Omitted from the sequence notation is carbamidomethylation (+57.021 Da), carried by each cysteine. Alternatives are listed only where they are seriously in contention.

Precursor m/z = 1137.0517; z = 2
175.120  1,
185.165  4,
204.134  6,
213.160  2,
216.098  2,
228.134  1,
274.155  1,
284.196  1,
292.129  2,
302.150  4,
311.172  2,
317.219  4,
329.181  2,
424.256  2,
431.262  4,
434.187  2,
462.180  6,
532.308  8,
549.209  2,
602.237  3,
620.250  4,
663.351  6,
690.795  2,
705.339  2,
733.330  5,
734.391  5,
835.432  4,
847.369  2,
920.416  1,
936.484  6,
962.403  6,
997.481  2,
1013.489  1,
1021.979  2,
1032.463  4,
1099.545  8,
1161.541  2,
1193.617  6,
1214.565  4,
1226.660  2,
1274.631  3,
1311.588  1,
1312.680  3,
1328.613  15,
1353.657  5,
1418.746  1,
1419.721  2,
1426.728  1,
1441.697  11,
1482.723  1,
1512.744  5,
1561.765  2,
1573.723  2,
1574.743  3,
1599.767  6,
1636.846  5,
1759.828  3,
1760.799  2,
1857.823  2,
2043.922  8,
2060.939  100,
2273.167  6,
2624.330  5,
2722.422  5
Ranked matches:
  LVPGFCSALNDYTTAMTNLGK (secure)
Mods: only the fixed ones; Elemental formula: C99H157N25O32S2; Intensity explained: 70%; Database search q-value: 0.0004; From protein: Fe2OG dioxygenase domain-containing protein (NEMVEDRAFT_v1g238327, A7RHL8); Order taken from the database: L1-V2, P3-C6, G20-K21
Explained peaks: y2 at 204.13, y3 at 317.22, y4 at 431.26, y5 at 532.31, y6 at 663.35, y7 at 734.39, y8 at 835.43, y9 at 936.48, y10 at 1099.55, y11 at 1214.57, y12 at 1328.61, y13 at 1441.70, y14 at 1512.74, y15 at 1599.77, y19 at 2060.94, b2 at 213.16, y12-17 at 1311.59, y19-17 at 2043.92, y19-18^2+ at 1021.98, a2 at 185.17, internal TN at 216.10, internal LN at 228.13, internal PGF at 302.15, internal TNL-18 at 311.17, internal TNL at 329.18, internal PGFC at 462.18, internal PGFCS at 549.21, internal PGFCSA at 620.25

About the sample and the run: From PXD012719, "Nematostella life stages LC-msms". Sampled organism(s): Nematostella vectensis. Digested with trypsin. Measured on Q Exactive. The peak lists were processed by MaxQuant, which moves fragments of known charge to their 1+ m/z.